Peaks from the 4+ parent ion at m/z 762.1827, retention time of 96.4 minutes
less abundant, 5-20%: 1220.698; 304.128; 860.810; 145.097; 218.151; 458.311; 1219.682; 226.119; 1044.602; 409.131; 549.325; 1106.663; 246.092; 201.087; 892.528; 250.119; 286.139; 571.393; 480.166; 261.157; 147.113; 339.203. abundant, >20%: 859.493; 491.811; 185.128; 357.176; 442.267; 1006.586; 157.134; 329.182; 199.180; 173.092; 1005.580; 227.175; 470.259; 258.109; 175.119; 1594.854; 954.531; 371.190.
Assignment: IAEGVPQLLIVLTADRSGDDVRGPSVVLR
Probability correct: 60%
Also possible: none of these (40%)
Explained peaks: 157.134 = a2+ | 175.119 = y1+ | 185.128 = b2+ | 258.109 = int. AEG | 286.139 = int. EGV | 339.203 = int. PQL | 357.176 = int. AEGV | 371.190 = b4+ | 442.267 = a5+ | 470.259 = b5+ | 491.811 = y9++ | 549.325 = y10++ | 859.493 = y24+++ | 954.531 = y27+++

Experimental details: Sample: Bos taurus. Sample conditions: material: anterior pituitary; time: 21 weeks of age. Proteins were subjected to digestion with trypsin. These are HCD spectra acquired on Q Exactive HF.